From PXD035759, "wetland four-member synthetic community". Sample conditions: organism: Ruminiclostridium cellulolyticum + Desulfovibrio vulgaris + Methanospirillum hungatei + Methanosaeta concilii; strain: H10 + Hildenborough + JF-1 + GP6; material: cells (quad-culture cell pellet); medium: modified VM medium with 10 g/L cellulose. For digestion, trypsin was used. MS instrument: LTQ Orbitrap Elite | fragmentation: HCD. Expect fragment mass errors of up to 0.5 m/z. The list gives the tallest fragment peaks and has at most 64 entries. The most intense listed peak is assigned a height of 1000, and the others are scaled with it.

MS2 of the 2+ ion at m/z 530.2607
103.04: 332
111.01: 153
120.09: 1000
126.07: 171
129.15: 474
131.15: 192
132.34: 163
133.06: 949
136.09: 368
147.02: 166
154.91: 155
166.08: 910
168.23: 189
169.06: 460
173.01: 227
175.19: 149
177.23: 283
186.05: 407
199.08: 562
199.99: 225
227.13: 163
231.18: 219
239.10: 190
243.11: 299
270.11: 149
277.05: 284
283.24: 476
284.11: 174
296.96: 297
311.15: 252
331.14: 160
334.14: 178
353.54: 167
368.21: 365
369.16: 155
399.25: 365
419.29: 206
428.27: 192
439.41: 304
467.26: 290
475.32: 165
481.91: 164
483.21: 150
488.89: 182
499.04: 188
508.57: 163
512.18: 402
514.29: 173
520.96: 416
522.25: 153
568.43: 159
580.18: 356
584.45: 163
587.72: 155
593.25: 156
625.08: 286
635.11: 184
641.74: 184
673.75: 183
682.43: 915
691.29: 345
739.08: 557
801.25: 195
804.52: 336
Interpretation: FYGVLEGQF, probability 98%
Modified residues: none
Molecular formula: C52H70N10O14
Error: -0.4 ppm
Protein's organism: Ruminiclostridium cellulolyticum
Residues the ladder does not order: F1-Y2, E6-Q8
Labelled peaks: 166.08 (y1); 283.24 (a2); 520.96 (prec-18^2+); 136.09 (Imm-Y); 368.21 (b3); 580.18 (b5); 467.26 (b4); 311.15 (b2); 334.14 (y3-17); 593.25 (y5)